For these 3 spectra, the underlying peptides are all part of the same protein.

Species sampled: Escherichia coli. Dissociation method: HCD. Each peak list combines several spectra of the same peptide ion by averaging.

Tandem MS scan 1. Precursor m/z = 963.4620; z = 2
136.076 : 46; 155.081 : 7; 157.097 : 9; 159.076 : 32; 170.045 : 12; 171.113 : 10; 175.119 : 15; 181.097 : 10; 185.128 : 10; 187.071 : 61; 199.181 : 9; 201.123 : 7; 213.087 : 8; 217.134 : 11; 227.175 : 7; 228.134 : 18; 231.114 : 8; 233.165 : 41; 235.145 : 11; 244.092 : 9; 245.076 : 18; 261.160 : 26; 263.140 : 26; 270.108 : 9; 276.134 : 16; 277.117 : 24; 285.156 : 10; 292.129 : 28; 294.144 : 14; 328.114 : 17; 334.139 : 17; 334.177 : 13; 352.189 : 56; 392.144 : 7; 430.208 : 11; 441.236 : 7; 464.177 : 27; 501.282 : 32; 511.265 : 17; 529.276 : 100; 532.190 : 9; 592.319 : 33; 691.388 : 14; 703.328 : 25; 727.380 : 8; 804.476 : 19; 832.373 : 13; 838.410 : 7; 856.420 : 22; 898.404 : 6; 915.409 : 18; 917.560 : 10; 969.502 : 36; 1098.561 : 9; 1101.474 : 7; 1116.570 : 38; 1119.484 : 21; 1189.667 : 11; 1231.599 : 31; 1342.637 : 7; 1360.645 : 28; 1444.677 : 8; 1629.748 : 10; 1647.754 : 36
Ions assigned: 157.10: b2, 228.13: b3, 261.16: y2-H2O, 285.16: b4, 334.14: internal GEF, 392.14: internal FDE, 441.24: internal PTEL, 501.28: a6, 511.27: b6-H2O, 529.28: b6, 703.33: internal PTELFD, 727.38: b8, 838.41: b9-H2O, 856.42: b9, 969.50: b10, 1098.56: b11-H2O, 1116.57: b11, 1231.60: b12, 1342.64: b13-H2O, 1360.65: b13, 1629.75: b16-H2O, 1647.75: b16
ID: VGAGPFPTELFDETGEFL
Estimated probability: 99%
Could also be: none found

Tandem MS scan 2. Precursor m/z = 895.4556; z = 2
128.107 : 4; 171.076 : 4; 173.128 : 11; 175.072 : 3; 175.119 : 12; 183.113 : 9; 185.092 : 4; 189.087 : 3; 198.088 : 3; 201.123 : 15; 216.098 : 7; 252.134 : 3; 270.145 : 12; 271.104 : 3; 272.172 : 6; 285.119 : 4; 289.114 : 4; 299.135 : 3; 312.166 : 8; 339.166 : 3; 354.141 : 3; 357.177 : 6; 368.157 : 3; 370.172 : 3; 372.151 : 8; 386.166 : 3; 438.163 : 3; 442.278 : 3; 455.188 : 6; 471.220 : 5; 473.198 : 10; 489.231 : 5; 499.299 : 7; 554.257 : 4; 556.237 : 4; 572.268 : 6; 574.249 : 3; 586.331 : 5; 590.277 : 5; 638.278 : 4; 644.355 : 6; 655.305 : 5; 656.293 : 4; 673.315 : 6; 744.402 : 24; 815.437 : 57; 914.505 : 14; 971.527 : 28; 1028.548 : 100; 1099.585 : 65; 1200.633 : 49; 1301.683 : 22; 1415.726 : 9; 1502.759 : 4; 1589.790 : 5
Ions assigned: 171.08: internal TS-H2O, 173.13: a2, 175.07: internal SS, 175.12: y1, 183.11: b2-H2O, 189.09: internal TS, 198.09: internal NT-H2O, 201.12: b2, 216.10: internal NT, 270.15: b3-H2O, 271.10: internal SSN-H2O, 272.17: y2, 289.11: internal SSN, 312.17: y3-NH3, 357.18: b4-H2O, 442.28: y4, 471.22: b5-H2O, 489.23: b5, 499.30: y5, 572.27: b6-H2O, 586.33: y6, 590.28: b6, 673.32: b7-H2O, 744.40: y8, 815.44: y9, 914.51: y10, 971.53: y11, 1028.55: y12, 1099.59: y13, 1200.63: y14, 1301.68: y15, 1415.73: y16, 1502.76: y17, 1589.79: y18
ID: VTSSNTTAGGVATGSGLGPR
Estimated probability: 99%
Could also be: none found

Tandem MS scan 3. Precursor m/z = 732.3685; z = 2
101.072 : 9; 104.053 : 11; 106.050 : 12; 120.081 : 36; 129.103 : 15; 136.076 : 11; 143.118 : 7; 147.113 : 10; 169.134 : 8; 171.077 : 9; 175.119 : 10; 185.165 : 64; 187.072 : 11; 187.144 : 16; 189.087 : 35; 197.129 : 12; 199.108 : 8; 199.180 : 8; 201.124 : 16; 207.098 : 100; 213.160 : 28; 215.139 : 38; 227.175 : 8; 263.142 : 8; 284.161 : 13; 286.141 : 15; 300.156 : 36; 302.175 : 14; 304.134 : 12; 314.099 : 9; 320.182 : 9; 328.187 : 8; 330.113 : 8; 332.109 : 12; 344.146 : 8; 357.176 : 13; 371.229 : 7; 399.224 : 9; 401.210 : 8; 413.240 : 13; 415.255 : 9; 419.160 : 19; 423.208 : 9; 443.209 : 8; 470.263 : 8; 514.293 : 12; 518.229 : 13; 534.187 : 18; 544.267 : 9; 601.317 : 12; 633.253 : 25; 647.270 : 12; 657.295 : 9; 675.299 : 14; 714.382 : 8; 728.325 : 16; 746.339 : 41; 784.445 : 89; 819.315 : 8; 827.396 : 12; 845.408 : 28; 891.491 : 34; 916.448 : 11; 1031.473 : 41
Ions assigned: 104.05: imm(M), 106.05: y1, 185.17: a2, 187.07: internal AD, 187.14: internal LT-CO, 189.09: y2-H2O, 197.13: internal LT-H2O, 199.18: internal IL-CO, 207.10: y2, 213.16: b2, 215.14: internal LT, 227.18: internal IL, 286.14: internal VAD, 300.16: internal ADI, 302.18: y3-H2O, 304.13: internal TMA, 314.10: internal DDT-H2O, 320.18: y3, 328.19: b3, 332.11: internal DDT, 344.15: internal LDD, 357.18: internal AVAD, 399.22: internal VADI, 413.24: internal ADIL, 415.26: y4-H2O, 419.16: internal DTMA, 544.27: b5, 601.32: y6-H2O, 657.30: b6-H2O, 675.30: b6, 728.33: b7-H2O, 746.34: b7, 827.40: b8-H2O, 845.41: b8, 916.45: b9, 1031.47: b10
ID: VLDDTMAVADILTS
Estimated probability: 99%
Could also be: none found

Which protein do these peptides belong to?
Adenylosuccinate synthetase (purA, P0A7D4).

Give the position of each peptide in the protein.
VLDDTMAVADILTS (187-200), VTSSNTTAGGVATGSGLGPR (239-258), VGAGPFPTELFDETGEFL (274-291).

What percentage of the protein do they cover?
covered=52; length=432 residues; coverage=12%